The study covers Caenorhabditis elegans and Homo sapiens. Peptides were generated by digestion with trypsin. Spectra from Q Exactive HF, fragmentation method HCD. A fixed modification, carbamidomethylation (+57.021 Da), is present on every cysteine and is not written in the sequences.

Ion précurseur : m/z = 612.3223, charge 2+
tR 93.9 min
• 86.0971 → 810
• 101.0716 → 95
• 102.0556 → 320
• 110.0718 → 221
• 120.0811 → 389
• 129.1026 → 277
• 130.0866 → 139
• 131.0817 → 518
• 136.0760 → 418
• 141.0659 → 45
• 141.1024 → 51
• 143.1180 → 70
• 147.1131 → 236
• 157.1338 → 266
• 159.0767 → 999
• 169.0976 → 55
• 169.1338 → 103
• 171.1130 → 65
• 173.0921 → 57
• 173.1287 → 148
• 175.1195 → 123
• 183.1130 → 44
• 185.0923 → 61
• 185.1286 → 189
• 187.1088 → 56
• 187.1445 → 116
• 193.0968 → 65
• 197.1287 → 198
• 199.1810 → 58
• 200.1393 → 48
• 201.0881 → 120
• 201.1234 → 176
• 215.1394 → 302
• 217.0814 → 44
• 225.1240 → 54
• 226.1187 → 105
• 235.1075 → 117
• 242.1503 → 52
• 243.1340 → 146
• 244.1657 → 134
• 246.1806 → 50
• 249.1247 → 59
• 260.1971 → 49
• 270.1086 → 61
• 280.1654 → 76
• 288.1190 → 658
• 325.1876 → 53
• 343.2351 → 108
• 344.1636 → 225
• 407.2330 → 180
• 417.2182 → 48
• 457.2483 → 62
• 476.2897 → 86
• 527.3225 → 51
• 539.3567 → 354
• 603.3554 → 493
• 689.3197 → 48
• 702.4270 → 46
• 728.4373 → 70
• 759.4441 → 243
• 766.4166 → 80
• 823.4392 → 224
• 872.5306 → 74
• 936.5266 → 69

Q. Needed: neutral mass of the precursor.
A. Neutral mass = 2 × (m/z − 1.00728) = 1222.630 Da.

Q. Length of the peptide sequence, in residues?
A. It contains 11 residues.

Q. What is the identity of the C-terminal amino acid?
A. Lysine, symbol K.

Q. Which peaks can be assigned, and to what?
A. b2 at 159.08 | Imm-L/I at 86.10 | b3 at 288.12 | a2 at 131.08 | y5 at 603.36 | Imm-Y at 136.08 | y5-CH4SO at 539.36 | Imm-E at 102.06 | internal EI-CO at 215.14 | y1-H2O at 129.10 | y7-CH4SO at 759.44 | y1 at 147.11 | internal PVM[+15.9949] at 344.16 | y7 at 823.44 | internal PV at 197.13 | y3 at 407.23 | internal EI at 243.13 | y1-NH3 at 130.09 | internal AE at 201.09 | y3-CH4SO at 343.24 | internal PV-CO at 169.13 | y6 at 766.42 | y8-CH4SO at 872.53 | internal IG-CO at 143.12 | y8 at 936.53 | internal IG at 171.11 | internal PVM[+15.9949]L at 457.25 | b3-H2O at 270.11 | internal AE-CO at 173.09 | internal EI-H2O at 225.12 | y2 at 260.20 | b2-H2O at 141.07

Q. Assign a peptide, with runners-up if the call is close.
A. SAEIGYPVM[+15.9949]LK (99%)

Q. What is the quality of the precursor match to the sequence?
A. A theoretical m/z of 612.3207 puts the error at +2.7 ppm.

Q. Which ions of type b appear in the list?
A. b2 and b3.

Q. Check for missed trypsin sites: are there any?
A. Zero.

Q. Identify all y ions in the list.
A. y1, y2, y3, y5, y6, y7 and y8.